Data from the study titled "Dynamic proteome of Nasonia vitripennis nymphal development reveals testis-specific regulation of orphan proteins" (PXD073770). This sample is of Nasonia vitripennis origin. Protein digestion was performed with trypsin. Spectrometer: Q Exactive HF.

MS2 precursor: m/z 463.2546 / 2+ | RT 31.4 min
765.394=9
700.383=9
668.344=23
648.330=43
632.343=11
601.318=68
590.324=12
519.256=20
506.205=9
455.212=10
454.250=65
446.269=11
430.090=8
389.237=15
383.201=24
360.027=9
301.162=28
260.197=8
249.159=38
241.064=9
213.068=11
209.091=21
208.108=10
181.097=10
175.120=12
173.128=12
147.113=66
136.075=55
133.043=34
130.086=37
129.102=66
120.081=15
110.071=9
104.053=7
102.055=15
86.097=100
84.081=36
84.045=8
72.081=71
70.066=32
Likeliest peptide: QPVPDLEK [almost certain, 98%]
Modified residues: none | Calculated mass: 924.4916 Da | Precursor error: +3.2 ppm | Explained intensity: 65% | Backbone bonds with an ion: 4 of 7 | Measured neutral mass: 924.495 Da
Fragment annotation: {"imm L/I": 86.097, "imm V": 72.081, "y5": 601.318, "y1-H2O": 129.102, "y1": 147.113, "parent-H2O^2": 454.250, "y1-NH3": 130.086, "imm K-NH3": 84.081, "imm P": 70.066, "y5^2": 301.162, "b2-NH3": 209.091, "b5-H2O": 519.256, "y3": 389.237, "imm E": 102.055, "b6-H2O": 632.343, "b2-H2O": 208.108, "int PDLE": 455.212, "y6": 700.383, "imm E-H2O": 84.045}